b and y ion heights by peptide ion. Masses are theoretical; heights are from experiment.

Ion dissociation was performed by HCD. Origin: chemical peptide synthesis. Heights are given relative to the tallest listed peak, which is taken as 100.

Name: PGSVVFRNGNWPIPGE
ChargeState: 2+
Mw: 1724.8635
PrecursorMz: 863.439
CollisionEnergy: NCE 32
mz_array: [155.081, 242.114, 302.135, 341.182, 440.250, 587.319, 656.333, 1139.559, 1286.628, 1385.696, 1484.765, 1571.797, 1628.818]
intensity_array: [15, 45, 3, 74, 34, 13, 3, 56, 100, 50, 5, 3, 3]
ann: ["b2", "b3", "y3", "b4", "b5", "b6", "b12 2+", "y10", "y11", "y12", "y13", "y14", "y15"]

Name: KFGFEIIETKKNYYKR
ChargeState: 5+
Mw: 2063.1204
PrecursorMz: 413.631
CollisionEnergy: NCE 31
mz_array: [175.119, 276.171, 291.164, 303.214, 315.174, 333.192, 367.545, 372.195, 398.557, 410.559, 436.243, 448.254, 466.277, 480.261, 485.949, 500.290, 550.814, 597.332, 609.303, 615.336, 629.341, 671.878, 722.387, 743.383, 871.478, 999.573, 1100.621]
intensity_array: [29, 8, 1, 11, 8, 45, 9, 4, 3, 9, 18, 66, 19, 43, 11, 22, 81, 9, 25, 100, 16, 50, 2, 32, 27, 3, 2]
ann: ["y1", "b2", "y6 3+", "y2", "y4 2+", "b3", "y8 3+", "y5 2+", "b10 3+", "y9 3+", "y6 2+", "y10 3+", "y3", "b4", "y11 3+", "y7 2+", "y8 2+", "b10 2+", "b5", "y9 2+", "y4", "y10 2+", "b6", "y5", "y6", "y7", "y8"]

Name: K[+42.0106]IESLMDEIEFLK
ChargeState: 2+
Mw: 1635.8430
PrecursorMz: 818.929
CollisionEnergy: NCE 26
mz_array: [147.113, 260.197, 284.197, 407.265, 413.239, 500.271, 536.308, 551.278, 613.356, 615.800, 649.392, 689.334, 744.396, 778.435, 859.423, 893.461, 988.466, 1024.502, 1101.550, 1137.586, 1224.618, 1230.592, 1353.661, 1377.661, 1466.745]
intensity_array: [6, 6, 65, 11, 33, 12, 13, 1, 6, 1, 6, 2, 3, 8, 2, 21, 3, 49, 2, 20, 45, 3, 100, 1, 10]
ann: ["y1", "y2", "b2", "y3", "b3", "b4", "y4", "b9 2+", "b5", "b10 2+", "y5", "b11 2+", "b6", "y6", "b7", "y7", "b8", "y8", "b9", "y9", "y10", "b10", "y11", "b11", "y12"]

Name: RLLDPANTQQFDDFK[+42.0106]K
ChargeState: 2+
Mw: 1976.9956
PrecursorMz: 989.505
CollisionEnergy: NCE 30
mz_array: [147.113, 270.192, 317.218, 383.277, 464.287, 498.303, 579.314, 666.393, 694.341, 780.436, 841.409, 881.484, 969.468, 1009.543, 1137.601, 1198.574, 1284.670, 1399.696, 1480.707, 1514.723, 1661.792]
intensity_array: [6, 1, 18, 3, 12, 100, 11, 3, 6, 5, 4, 2, 3, 4, 3, 1, 3, 5, 21, 11, 5]
ann: ["y1", "b2", "y2", "b3", "y3", "b4", "y4", "b6", "y5", "b7", "y6", "b8", "y7", "b9", "b10", "y9", "b11", "b12", "y12", "b13", "b14"]

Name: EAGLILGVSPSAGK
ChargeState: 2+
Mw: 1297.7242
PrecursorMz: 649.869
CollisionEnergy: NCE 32
mz_array: [147.113, 201.087, 204.134, 258.108, 275.171, 362.203, 371.193, 459.256, 484.277, 546.288, 597.361, 645.357, 654.382, 702.378, 815.462, 928.546, 1041.630, 1098.652]
intensity_array: [1, 7, 6, 39, 6, 4, 39, 61, 16, 42, 2, 12, 1, 100, 99, 41, 2, 6]
ann: ["y1", "b2", "y2", "b3", "y3", "y4", "b4", "y5", "b5", "y6", "b6", "y7", "b7", "y8", "y9", "y10", "y11", "y12"]

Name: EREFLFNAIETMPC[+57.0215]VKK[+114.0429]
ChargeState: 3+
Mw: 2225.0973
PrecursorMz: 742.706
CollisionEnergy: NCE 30
mz_array: [261.156, 286.151, 373.205, 389.251, 438.725, 468.732, 488.319, 504.251, 560.793, 562.262, 625.314, 648.350, 675.346, 675.838, 745.403, 822.414, 876.443, 936.457, 977.491, 1007.495, 1106.533, 1120.579, 1219.617, 1249.621, 1350.669, 1481.709]
intensity_array: [8, 1, 22, 23, 3, 13, 7, 26, 5, 3, 5, 6, 13, 5, 100, 11, 13, 13, 16, 49, 18, 13, 3, 7, 5, 2]
ann: ["y1", "b2", "y5 2+", "y2", "y6 2+", "b7 2+", "y3", "b8 2+", "b9 2+", "b4", "b10 2+", "y4", "b5", "b11 2+", "y5", "b6", "y6", "b7", "y7", "b8", "y8", "b9", "y9", "b10", "b11", "b12"]

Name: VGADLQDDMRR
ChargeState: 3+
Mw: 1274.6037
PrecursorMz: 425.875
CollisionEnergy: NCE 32
mz_array: [157.097, 175.119, 228.134, 231.634, 289.147, 346.661, 410.690, 462.261, 467.232, 524.746, 560.264, 577.287, 588.775, 692.314, 820.373]
intensity_array: [11, 21, 2, 12, 14, 2, 6, 8, 53, 14, 23, 4, 100, 2, 1]
ann: ["b2", "y1", "b3", "y3 2+", "y4 2+", "y5 2+", "y6 2+", "y3", "y7 2+", "y8 2+", "y9 2+", "y4", "y10 2+", "y5", "y6"]